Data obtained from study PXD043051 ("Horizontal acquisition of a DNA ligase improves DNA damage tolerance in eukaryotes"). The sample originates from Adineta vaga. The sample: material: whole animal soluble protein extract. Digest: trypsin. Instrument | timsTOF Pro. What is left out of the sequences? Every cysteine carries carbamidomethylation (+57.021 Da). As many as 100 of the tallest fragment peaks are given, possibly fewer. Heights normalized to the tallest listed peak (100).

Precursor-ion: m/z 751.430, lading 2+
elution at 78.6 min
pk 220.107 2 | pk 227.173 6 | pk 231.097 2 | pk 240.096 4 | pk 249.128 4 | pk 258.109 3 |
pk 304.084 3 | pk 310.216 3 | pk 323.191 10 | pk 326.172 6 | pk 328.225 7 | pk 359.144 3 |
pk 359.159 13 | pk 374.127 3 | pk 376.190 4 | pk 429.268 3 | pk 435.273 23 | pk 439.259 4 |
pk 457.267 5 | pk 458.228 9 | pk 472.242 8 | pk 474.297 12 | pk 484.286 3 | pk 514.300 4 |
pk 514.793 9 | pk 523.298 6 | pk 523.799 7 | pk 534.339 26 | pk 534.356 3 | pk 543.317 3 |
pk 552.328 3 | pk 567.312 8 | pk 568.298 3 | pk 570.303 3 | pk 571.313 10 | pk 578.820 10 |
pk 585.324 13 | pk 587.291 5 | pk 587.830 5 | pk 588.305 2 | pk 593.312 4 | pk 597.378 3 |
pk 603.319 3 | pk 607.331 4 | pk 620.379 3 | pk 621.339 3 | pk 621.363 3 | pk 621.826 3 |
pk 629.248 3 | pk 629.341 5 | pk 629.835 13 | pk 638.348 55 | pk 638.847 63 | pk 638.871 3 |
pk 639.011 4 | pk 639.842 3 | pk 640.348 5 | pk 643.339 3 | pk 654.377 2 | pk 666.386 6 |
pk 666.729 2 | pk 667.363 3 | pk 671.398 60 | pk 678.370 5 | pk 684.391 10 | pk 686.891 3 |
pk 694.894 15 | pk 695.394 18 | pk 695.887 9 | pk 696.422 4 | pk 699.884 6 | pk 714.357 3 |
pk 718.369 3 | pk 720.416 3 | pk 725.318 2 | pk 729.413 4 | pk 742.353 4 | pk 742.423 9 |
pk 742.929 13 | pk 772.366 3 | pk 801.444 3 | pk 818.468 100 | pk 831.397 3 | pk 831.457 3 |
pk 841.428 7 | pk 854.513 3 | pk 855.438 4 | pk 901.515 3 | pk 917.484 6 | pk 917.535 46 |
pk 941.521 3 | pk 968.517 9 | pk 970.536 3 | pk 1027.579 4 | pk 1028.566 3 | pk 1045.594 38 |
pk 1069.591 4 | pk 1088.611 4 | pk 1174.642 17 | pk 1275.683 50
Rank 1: IITEQVFHVLFR
Confidence in the match: confident, 99%
Chemical formula: C72H112N18O17; Intensity explained: 75%; Bond coverage: 9 of 11; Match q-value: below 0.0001; Observed mass: 1500.845 Da; Stretches of unproven order: L10-R12
Fragment ions: 227.173 -> b2, 231.097 -> internal TE, 240.096 -> internal EQ-H2O, 258.109 -> internal EQ, 310.216 -> b3-H2O, 328.225 -> b3, 359.159 -> internal TEQ, 429.268 -> a4, 435.273 -> y3, 439.259 -> b4-H2O, 457.267 -> b4, 458.228 -> internal TEQV, 472.242 -> internal ITEQ, 514.793 -> y8-NH3++, 523.298 -> y8++, 534.339 -> y4, 567.312 -> b5-H2O, 568.298 -> b5-NH3, 578.820 -> y9-H2O++, 585.324 -> b5, 587.830 -> y9++, 629.341 -> y10-H2O++, 629.835 -> y10-NH3++, 638.348 -> y10++, 638.847 -> y10++ isotope, 654.377 -> y5-NH3, 666.386 -> b6-H2O, 667.363 -> b6-NH3, 671.398 -> y5, 684.391 -> b6, 694.894 -> y11++, 695.394 -> y11++ isotope, 742.423 -> parent-H2O++, 742.929 -> parent-NH3++, 801.444 -> y6-NH3, 818.468 -> y6, 831.457 -> b7, 917.535 -> y7, 968.517 -> b8, 1028.566 -> y8-NH3, 1045.594 -> y8, 1174.642 -> y9, 1275.683 -> y10